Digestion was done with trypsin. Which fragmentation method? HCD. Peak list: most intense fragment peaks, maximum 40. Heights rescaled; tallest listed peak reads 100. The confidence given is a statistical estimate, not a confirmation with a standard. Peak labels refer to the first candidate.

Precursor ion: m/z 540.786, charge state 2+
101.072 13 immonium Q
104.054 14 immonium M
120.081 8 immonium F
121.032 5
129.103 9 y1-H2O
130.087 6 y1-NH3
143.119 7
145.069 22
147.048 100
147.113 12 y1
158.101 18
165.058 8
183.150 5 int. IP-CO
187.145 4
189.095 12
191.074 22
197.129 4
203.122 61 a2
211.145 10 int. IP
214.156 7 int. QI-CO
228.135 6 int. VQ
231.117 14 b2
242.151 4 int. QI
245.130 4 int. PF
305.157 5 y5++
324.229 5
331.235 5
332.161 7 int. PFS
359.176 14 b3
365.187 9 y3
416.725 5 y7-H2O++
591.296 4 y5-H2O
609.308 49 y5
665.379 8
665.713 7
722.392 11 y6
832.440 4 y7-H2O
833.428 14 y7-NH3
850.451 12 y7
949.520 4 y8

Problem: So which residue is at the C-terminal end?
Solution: That is lysine (K).

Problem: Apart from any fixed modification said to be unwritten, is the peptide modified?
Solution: Modifications to report: none.

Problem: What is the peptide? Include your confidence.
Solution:
#1 MVQIPFSMK - confident, 99%

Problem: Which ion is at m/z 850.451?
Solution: m/z 850.451 is labelled y7, which refers to the last 7 residues (QIPFSMK), charge 1+.

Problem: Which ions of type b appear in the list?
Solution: b2 and b3.

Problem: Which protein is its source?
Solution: PMS1 protein homolog 1 (PMS1, P54277), residues 696 to 704.